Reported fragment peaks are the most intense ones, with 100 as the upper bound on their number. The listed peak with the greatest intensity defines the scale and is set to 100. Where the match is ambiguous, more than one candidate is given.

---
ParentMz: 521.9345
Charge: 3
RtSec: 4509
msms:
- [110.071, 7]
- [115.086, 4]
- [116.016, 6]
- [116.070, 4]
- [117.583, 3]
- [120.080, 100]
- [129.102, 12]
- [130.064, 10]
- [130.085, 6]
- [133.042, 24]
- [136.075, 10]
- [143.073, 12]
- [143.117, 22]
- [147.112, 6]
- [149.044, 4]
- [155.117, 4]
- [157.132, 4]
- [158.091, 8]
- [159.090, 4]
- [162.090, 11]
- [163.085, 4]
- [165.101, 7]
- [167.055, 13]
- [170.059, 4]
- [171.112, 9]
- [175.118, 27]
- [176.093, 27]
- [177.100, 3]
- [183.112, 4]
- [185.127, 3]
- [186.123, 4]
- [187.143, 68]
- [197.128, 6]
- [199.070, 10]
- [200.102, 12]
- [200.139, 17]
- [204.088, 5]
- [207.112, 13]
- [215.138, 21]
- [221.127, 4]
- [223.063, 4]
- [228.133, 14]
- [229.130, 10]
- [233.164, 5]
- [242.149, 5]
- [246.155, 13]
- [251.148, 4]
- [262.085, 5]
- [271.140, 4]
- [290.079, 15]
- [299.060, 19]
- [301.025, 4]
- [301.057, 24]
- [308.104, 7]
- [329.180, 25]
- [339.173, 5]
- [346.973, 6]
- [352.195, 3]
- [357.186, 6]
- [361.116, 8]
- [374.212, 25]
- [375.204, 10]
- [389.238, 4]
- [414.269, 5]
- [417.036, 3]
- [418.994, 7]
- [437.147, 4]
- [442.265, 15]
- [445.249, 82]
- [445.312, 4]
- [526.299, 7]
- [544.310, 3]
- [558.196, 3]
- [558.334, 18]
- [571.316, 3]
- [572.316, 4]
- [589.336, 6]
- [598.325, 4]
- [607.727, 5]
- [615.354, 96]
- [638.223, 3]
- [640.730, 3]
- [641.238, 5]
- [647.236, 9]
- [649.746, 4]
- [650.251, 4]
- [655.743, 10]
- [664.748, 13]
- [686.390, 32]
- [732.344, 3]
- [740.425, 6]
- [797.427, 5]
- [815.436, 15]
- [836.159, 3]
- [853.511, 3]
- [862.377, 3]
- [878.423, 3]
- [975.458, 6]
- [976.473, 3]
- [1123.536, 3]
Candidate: TLNLFC(cam)EAGLAQAR 99%
Modified residues: carbamidomethylation on C6
Elemental formula: C67H110N20O21S
Calculated monoisotopic mass: 1562.7875 Da
Precursor error: -3.7 ppm
Intensity explained: 66%
Cleavages seen: 12 of 13
Protein: Ferric uptake regulation protein (fur, A0A0K2G8T7)
Location: 63-76
Stretches of unproven order: T1-L2
Fragment annotation:
120.080	imm. F
615.354	y6
445.249	y4
187.143	a2
686.390	y7
175.118	y1
374.212	y3
329.180	b3
133.042	imm. C(cam)
143.117	internal-GL-CO
215.138	b2
558.334	y5
200.139	internal-LN-CO
290.079	internal-C(cam)E
815.436	y8
442.265	b4
228.133	internal-LN
246.155	y2
200.102	internal-AQ
229.130	y2-NH3
375.204	internal-NLF
171.112	internal-GL
361.116	internal-C(cam)EA
158.091	y1-NH3
308.104	internal-FC(cam)
357.186	y3-NH3
975.458	y9
589.336	b5
197.128	b2-H2O
414.269	a4
242.149	internal-AGL
797.427	y8-H2O
262.085	internal-C(cam)E-CO
437.147	internal-FC(cam)E
271.140	internal-AQA
598.325	y6-NH3
157.132	internal-LA-CO
571.316	b5-H2O
185.127	internal-LA

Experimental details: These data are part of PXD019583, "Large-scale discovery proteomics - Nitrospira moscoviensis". Species of origin: Nitrospira moscoviensis. The proteins were cleaved with trypsin. The data come from Q Exactive.